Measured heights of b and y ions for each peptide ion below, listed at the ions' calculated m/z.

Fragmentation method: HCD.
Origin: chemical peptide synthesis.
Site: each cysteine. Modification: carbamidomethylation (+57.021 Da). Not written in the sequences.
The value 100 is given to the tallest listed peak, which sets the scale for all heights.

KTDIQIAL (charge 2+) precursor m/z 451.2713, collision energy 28
132.102 81 y_1
203.139 42 y_2
230.150 2 b_2
293.663 32 b_5++
316.223 2 y_3
345.177 5 b_3
350.205 6 b_6++
385.724 2 b_7++
458.261 17 b_4
586.320 100 b_5
699.404 94 b_6
770.441 34 b_7

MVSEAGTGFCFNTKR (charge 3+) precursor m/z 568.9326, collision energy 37
175.119 52 y_1
231.116 38 b_2
303.214 15 y_2
318.148 5 b_3
333.190 3 y_5++
404.262 19 y_3
413.205 22 y_6++
447.191 3 b_4
486.740 13 y_7++
515.250 27 y_8++
518.305 34 y_4
565.774 20 y_9++
594.285 32 y_10++
629.803 25 y_11++
665.373 61 y_5
737.841 14 y_13++
825.404 100 y_6
972.472 36 y_7
1029.493 94 y_8
1130.541 30 y_9
1187.563 43 y_10
1258.600 23 y_11
1387.642 3 y_12

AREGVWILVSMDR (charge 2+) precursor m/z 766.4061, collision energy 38
175.119 100 y_1
228.146 12 b_2
290.146 6 y_2
357.188 6 b_3
406.724 6 b_7++
421.186 3 y_3
508.218 18 y_4
513.278 6 b_5
607.287 15 y_5
699.357 27 b_6
720.371 36 y_6
730.888 3 y_12++
812.441 36 b_7
833.455 24 y_7
925.525 27 b_8
1019.534 42 y_8
1024.594 9 b_9
1111.626 6 b_10
1118.603 6 y_9
1175.624 21 y_10
1242.666 3 b_11
1304.667 24 y_11
1357.693 39 b_12

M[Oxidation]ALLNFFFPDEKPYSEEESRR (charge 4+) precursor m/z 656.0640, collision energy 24
219.080 23 b_2
332.164 26 b_3
445.248 5 b_4
470.560 2 y_11+++
541.253 42 y_13+++
559.291 5 b_5
576.768 7 y_9++
590.276 19 y_14+++
639.299 14 y_15+++
640.815 28 y_10++
688.322 14 y_16+++
705.336 7 y_11++
706.359 14 b_6
726.336 26 y_17+++
762.850 5 y_12++
764.031 42 y_18+++
801.725 23 y_19+++
811.376 100 y_13++
825.404 7 y_20+++
853.428 12 b_7
884.910 28 y_14++
958.445 12 y_15++
1031.979 5 y_16++
1089.000 2 y_17++

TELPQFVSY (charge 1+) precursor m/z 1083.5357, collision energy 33
182.081 4 y_1
231.098 52 b_2
269.113 31 y_2
344.182 34 b_3
368.182 16 y_3
441.234 8 b_4
515.250 13 y_4
569.293 18 b_5
643.309 3 y_5
716.361 43 b_6
740.361 100 y_6
815.430 23 b_7
853.445 14 y_7
902.462 3 b_8

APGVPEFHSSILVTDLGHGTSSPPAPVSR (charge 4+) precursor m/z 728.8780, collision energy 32
169.097 34 b_2
175.119 9 y_1
226.119 47 b_3
229.640 5 y_4++
262.151 4 y_2
313.685 5 y_6++
325.187 44 b_4
361.219 3 y_3
362.211 34 y_7++
418.208 1 b_8++
458.272 35 y_4
461.725 3 b_9++
505.241 8 b_10++
529.309 8 y_5
561.783 5 b_11++
596.807 29 y_12++
618.325 6 b_12++
625.318 13 y_13++
626.362 40 y_6
681.860 21 y_14++
698.351 5 b_7
701.688 3 b_21+++
718.383 1 b_14++
723.415 70 y_7
739.054 5 y_22+++
739.373 19 y_15++
775.896 1 b_15++
788.077 10 y_23+++
789.897 34 y_16++
810.447 19 y_8
831.091 3 y_24+++
832.438 4 b_16++
835.410 6 b_8
839.431 27 y_17++
851.431 6 b_26+++
863.442 100 y_25+++
895.973 22 y_18++
896.464 32 y_26+++
897.479 30 y_9
913.464 3 b_28+++
915.472 21 y_27+++
929.478 1 b_18++
947.823 3 y_28+++
952.515 9 y_19++
996.031 17 y_20++
998.527 18 y_10
1009.474 3 b_10
1039.547 23 y_21++
1052.029 4 b_21++
1055.548 48 y_11
1095.545 4 b_22++
1108.077 12 y_22++
1122.558 4 b_11
1144.071 1 b_23++
1181.611 6 y_23++
1192.607 8 y_12
1235.642 3 b_12
1249.628 12 y_13
1294.659 3 y_25++
1362.712 3 y_14
1477.739 3 y_15
1578.787 3 y_16

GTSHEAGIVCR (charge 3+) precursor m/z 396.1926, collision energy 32
159.076 5 b_2
175.119 37 y_1
217.613 7 y_3++
335.150 62 y_2
383.167 5 b_4
434.218 100 y_3
471.235 4 y_8++
512.210 7 b_5
514.751 3 y_9++
547.302 7 y_4
583.247 8 b_6
604.324 16 y_5
640.269 31 b_7
675.361 11 y_6
753.353 4 b_8
804.403 19 y_7

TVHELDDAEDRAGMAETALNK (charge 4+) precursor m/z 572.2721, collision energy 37
147.113 33 y_1
201.123 8 b_2
223.142 4 y_4++
261.156 100 y_2
273.666 6 y_5++
290.658 2 b_5++
338.182 75 b_3
348.172 5 b_6++
374.240 56 y_3
405.685 5 b_7++
439.226 9 y_8++
445.277 49 y_4
467.225 53 b_4
469.230 2 y_13+++
546.325 70 y_5
580.309 17 b_5
581.306 8 y_11++
638.819 14 y_12++
641.289 6 b_11++
675.367 22 y_6
676.807 7 b_12++
695.336 24 b_6
703.341 27 y_13++
705.318 55 b_13++
738.859 5 y_14++
746.404 17 y_7
770.838 27 b_14++
796.373 3 y_15++
806.357 9 b_15++
810.363 36 b_7
870.878 4 b_16++
881.400 8 b_8
1409.629 3 b_13

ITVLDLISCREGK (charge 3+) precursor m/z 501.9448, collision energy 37
147.113 3 y_1
204.134 6 y_2
215.139 16 b_2
314.207 5 b_3
368.674 4 y_6++
425.216 6 y_7++
427.292 2 b_4
481.758 11 y_8++
489.278 4 y_4
539.271 12 y_9++
542.318 4 b_5
595.814 18 y_10++
645.348 8 y_11++
649.309 13 y_5
695.872 4 y_12++
736.341 100 y_6
849.425 53 y_7
962.509 29 y_8
1077.536 46 y_9
1190.620 20 y_10

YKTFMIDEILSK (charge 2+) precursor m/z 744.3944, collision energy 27
147.113 7 y_1
234.145 26 y_2
292.166 100 b_2
347.229 13 y_3
393.213 26 b_3
460.313 8 y_4
540.282 8 b_4
589.356 14 y_5
662.863 30 y_11++
704.383 31 y_6
784.406 9 b_6
817.467 25 y_7
899.433 5 b_7
948.507 28 y_8
1028.476 4 b_8
1095.575 36 y_9
1141.560 6 b_9
1196.623 100 y_10
1254.644 6 b_10
1341.676 3 b_11